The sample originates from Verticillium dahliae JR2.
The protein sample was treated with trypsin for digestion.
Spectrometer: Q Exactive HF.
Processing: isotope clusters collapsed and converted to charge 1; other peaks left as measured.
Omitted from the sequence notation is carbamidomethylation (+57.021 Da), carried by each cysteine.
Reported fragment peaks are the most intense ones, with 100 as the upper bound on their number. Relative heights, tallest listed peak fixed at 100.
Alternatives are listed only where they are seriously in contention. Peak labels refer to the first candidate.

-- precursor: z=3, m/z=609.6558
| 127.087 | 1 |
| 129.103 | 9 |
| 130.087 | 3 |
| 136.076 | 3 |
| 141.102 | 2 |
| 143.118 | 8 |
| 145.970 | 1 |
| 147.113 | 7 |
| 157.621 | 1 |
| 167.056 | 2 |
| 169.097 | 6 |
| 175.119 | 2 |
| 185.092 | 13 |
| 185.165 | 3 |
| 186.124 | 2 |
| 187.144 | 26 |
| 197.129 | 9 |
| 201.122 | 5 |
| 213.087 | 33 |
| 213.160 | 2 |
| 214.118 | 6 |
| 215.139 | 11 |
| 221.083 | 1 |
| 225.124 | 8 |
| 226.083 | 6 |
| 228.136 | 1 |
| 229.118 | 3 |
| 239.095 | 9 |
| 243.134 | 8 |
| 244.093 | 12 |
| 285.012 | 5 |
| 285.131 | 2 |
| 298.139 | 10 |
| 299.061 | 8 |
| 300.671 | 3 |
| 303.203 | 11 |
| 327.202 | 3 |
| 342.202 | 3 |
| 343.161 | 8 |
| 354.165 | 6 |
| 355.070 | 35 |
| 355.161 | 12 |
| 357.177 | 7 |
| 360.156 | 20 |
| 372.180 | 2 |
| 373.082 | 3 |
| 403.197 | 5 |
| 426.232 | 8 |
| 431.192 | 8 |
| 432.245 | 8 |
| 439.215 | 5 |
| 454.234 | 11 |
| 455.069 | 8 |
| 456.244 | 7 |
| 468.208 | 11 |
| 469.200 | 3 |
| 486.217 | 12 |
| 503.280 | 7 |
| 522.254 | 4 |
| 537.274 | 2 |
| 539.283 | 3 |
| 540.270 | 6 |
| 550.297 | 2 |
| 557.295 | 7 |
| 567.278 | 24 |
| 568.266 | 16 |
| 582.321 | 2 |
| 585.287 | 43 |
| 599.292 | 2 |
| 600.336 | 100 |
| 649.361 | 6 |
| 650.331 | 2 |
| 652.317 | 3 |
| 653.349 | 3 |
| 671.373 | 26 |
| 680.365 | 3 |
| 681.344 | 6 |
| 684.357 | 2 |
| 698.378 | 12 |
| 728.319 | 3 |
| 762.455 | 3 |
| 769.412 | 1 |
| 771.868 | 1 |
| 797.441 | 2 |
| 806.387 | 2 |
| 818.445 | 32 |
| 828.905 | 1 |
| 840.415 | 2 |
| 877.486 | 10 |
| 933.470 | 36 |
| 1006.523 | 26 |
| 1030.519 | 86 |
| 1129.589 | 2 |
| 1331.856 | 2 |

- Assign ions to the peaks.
  147.113,y_1+
303.203,y_3+
432.245,y_4+
503.280,y_5+
600.336,y_6+
300.671,y_6++
671.373,y_7+
818.445,y_8+
933.470,y_9+
1030.519,y_10+
1129.589,y_11+
243.134,b_2+
372.180,b_3+
486.217,b_4+
585.287,b_5+
698.378,b_6+
797.441,b_7+
129.103,y_1-H2O+
130.087,y_1-NH3+
582.321,y_6-H2O+
225.124,b_2-H2O+
354.165,b_3-H2O+
468.208,b_4-H2O+
567.278,b_5-H2O+
568.266,b_5-NH3+
680.365,b_6-H2O+
681.344,b_6-NH3+
215.139,a_2+
557.295,a_5+
141.102,internal AP-CO
169.097,internal AP
185.092,internal PD-CO
185.165,internal VI-CO
186.124,internal NV-CO
197.129,internal VP
213.087,internal PD
213.160,internal VI
214.118,internal NV
226.083,internal EN-H2O
244.093,internal EN
298.139,internal PAE
327.202,internal NVI
343.161,internal ENV
355.161,internal PAEG
357.177,internal LEN
360.156,internal PDF
431.192,internal PDFA
456.244,internal LENV

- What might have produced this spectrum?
  - ELENVIVPDFAPAEGVK - 0.99

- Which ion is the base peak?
  The m/z 600.336 peak is y_6+, meaning the last 6 residues (PAEGVK), charge 1+.

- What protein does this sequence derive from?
  Ubiquitin-activating enzyme E1 1 (VDGE_00422, A0A444S8R7), residues 767 to 783 (not unique: other genes encoding it, 1).